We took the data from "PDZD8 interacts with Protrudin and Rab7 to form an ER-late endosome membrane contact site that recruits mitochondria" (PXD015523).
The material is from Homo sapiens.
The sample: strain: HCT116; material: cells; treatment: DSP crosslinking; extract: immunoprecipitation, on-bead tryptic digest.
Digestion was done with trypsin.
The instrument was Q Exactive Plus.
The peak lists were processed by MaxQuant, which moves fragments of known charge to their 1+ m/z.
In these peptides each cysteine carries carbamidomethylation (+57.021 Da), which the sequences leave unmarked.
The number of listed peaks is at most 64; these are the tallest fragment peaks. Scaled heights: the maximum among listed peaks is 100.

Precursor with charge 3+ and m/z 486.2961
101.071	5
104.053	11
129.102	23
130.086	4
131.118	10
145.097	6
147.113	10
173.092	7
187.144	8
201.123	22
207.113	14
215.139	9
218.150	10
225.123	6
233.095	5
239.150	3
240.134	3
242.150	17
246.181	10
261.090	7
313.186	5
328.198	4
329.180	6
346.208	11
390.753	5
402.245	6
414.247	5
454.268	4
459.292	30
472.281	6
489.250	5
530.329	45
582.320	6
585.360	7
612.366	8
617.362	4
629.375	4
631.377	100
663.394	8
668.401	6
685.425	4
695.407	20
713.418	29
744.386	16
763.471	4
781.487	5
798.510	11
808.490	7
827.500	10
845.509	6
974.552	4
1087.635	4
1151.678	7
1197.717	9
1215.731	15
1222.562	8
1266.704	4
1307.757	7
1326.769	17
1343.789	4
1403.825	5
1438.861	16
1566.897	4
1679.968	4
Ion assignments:
147.113 y1 +K
218.150 y2 +A
346.208 y3 +Q
459.292 y4 +L
530.329 y5 +A
631.377 y6 +T
845.509 y8 +TL
974.552 y9 +E
1087.635 y10 +L
1215.731 y11 +K
1343.789 y12 +Q
242.150 b2 +LQ
612.366 b5 +KLE
713.418 b6 +T
129.102 y1-18
130.086 y1-17
201.123 y2-17
328.198 y3-18
329.180 y3-17
827.500 y8-18
1197.717 y11-18
1326.769 y12-17
663.394 y12-18^2+
225.123 b2-17
695.407 b6-18
808.490 b7-18
685.425 a6
145.097 int. TA-28
173.092 int. TA
187.144 int. TL-28
215.139 int. TL
313.186 int. ALQ
101.071 immonium Q
Possible sequences:
  LQKLETLTALQAK, near certain
Mods: none
Mass error: +0.3 ppm
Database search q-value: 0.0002
Protein: Acyl-CoA-binding domain-containing protein 5 (ACBD5, Q5T8D3)
Residues: 467-479
Order taken from the database: none